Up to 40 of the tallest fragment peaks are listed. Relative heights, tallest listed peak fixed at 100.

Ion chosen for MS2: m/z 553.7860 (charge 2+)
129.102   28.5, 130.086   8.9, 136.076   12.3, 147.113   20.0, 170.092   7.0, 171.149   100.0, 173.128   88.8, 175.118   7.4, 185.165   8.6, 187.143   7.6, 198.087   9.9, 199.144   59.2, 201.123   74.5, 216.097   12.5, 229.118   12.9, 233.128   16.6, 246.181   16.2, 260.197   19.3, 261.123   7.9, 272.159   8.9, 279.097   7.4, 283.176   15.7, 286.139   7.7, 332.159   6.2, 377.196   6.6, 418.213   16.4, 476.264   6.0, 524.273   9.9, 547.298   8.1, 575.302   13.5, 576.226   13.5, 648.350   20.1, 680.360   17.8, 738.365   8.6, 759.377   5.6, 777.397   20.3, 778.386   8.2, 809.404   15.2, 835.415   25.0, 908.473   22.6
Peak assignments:
147.113  y1+
260.197  y2+
575.302  y5+
738.365  y6+
835.415  y7+
418.213  y7++
201.123  b2+
272.159  b3+
129.102  y1-H2O+
130.086  y1-NH3+
173.128  a2+
332.159  int APY
576.226  int PYAED
136.076  imm. Y
Candidates, best first:
1. SLAPYAEDLK 0.90
Modified residues: none
Chemical formula: C50H79N11O17
Calculated monoisotopic mass: 1105.5655 Da
Error: -7.3 ppm
Share of listed intensity explained: 44%
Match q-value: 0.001
Residues whose order the peaks leave open: S1-L2, A6-D8

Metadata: The specimen is from Salmo salar. Experimental condition: material: blood serum. Proteolytic enzyme: trypsin. Instrument: Q Exactive (fragmentation by HCD).